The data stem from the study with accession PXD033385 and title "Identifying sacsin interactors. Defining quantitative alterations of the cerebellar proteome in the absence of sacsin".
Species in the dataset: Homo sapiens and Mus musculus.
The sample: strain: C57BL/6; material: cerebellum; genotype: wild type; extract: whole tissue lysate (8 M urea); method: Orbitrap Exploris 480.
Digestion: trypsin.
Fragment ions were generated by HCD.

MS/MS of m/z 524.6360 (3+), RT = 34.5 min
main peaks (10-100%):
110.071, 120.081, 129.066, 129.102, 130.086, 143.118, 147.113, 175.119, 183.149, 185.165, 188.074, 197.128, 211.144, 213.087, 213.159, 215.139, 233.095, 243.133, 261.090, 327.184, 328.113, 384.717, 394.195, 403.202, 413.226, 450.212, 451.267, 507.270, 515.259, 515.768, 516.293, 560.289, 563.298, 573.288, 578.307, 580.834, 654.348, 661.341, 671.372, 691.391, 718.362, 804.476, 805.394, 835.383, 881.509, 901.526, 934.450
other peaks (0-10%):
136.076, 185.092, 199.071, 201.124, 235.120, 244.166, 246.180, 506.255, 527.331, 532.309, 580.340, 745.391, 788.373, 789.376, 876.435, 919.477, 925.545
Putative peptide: KVDLSQPLIATCRK, 0.90
Mods: none; Calculated mass: 1570.8865 Da; Error: -0.2 ppm; Matched intensity: 38%; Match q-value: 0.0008; Precursor neutral mass: 1570.886 Da; Residues the ladder does not order: K1-Q6, T11-R13
Matched peaks: y1 147.113, y4 507.270, y5 578.307, y6 691.391, y7 804.476, y8 901.526, y8++ 451.267, b6 671.372, b7++ 384.717, b8 881.509, y1-H2O 129.102, y1-NH3 130.086, b2-NH3 211.144, b6-NH3 654.348, b6-H2O++ 327.184